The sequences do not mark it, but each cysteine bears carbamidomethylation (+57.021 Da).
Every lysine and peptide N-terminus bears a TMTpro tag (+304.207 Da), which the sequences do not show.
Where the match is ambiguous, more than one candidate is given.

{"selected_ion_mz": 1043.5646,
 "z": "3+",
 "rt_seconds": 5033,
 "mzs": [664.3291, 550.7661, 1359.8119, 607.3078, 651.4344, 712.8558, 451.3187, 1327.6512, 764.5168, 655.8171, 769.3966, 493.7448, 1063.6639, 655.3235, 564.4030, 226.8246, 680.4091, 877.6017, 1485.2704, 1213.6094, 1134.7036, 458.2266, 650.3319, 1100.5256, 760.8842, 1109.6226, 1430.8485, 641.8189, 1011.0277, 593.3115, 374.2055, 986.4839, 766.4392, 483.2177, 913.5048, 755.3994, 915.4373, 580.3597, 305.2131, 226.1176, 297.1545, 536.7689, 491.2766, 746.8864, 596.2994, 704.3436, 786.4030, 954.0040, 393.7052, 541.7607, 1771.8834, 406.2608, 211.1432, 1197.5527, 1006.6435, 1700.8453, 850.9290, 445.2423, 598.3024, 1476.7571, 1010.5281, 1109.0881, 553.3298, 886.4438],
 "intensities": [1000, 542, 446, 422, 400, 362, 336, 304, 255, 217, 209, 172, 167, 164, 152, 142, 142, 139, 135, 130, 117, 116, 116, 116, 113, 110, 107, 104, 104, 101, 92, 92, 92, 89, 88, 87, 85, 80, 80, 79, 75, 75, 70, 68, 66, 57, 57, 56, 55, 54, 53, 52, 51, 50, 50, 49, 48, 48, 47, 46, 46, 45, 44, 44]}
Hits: {"TFSPESEDYLKNPVFWEK": "probable, 90%"}
Mods: only the fixed ones
Theoretical neutral mass: 3127.6688 Da
Precursor mass error: +1.0 ppm
Bonds covered: 8 of 17
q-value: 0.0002
Order not shown by the fragments: S3-D8, Y9-N12, P13-V14
Ion assignments: 305.2131 tag ion; 406.2608 b1; 451.3187 y1; 553.3298 b2; 580.3597 y2; 766.4392 y3; 913.5048 y4; 1010.5281 b12^2; 1011.0277 b12^2 M+1; 1109.6226 y6; 1197.5527 b8

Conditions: The protein sample was treated with trypsin for digestion. For these measurements the instrument was Orbitrap Fusion Lumos.